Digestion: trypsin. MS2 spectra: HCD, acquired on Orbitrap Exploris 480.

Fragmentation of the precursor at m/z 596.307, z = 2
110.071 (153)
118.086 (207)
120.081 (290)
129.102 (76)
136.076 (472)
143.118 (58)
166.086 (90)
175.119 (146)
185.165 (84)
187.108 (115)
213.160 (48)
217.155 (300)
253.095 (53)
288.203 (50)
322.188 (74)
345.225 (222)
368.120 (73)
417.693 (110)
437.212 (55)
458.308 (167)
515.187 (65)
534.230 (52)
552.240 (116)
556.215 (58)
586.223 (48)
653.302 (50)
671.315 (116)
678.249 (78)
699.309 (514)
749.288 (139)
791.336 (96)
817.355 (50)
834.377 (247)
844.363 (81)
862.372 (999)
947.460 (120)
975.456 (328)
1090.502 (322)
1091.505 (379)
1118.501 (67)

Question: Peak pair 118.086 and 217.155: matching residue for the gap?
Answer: The difference is 99.069, which corresponds to valine (V), residue mass 99.068.

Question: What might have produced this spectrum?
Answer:
* LAHDDFYLVV: very high, 99%

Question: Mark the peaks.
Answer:
| m/z | ion |
|---|---|
| 110.071 | imm H |
| 118.086 | y1 |
| 120.081 | imm F |
| 136.076 | imm Y |
| 185.165 | internal-LV-CO |
| 213.160 | internal-LV |
| 217.155 | y2 |
| 253.095 | internal-HD |
| 322.188 | b3 |
| 368.120 | internal-HDD |
| 437.212 | b4 |
| 515.187 | internal-HDDF |
| 534.230 | b5-H2O |
| 552.240 | b5 |
| 671.315 | a6 |
| 699.309 | b6 |
| 834.377 | a7 |
| 844.363 | b7-H2O |
| 862.372 | b7 |
| 947.460 | a8 |
| 975.456 | b8 |

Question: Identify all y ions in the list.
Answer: y1 and y2.